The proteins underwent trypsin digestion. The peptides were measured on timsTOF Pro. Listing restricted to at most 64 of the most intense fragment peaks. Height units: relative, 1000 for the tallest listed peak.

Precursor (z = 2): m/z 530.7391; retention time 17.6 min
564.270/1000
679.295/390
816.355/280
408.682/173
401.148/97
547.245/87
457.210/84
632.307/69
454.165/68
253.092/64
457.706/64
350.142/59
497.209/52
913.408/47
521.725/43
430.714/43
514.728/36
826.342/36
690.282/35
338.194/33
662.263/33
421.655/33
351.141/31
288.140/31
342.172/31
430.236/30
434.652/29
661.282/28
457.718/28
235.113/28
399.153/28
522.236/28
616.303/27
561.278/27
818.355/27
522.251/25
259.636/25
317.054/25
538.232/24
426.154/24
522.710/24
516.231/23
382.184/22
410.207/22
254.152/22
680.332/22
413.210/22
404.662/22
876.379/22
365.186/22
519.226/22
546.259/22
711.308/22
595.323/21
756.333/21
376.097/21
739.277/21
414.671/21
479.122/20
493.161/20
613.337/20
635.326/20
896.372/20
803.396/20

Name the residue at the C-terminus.
Arginine, i.e. R.

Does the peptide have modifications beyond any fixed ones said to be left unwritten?
No modification to report.

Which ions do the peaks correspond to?
253.092 (int(HD)), 350.142 (int(PHD)), 382.184 (b3), 408.682 (y6 2+), 457.210 (y7 2+), 497.209 (b4), 546.259 (y4-H2O), 547.245 (y4-NH3), 564.270 (y4), 661.282 (y5-H2O), 679.295 (y5), 816.355 (y6), 896.372 (y7-NH3), 913.408 (y7)

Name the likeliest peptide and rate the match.
- FPHDPYER: 98%

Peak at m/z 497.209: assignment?
The ion observed at m/z 497.209 is b4. It represents the first 4 residues (FPHD), charge 1+.

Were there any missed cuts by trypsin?
No site was missed.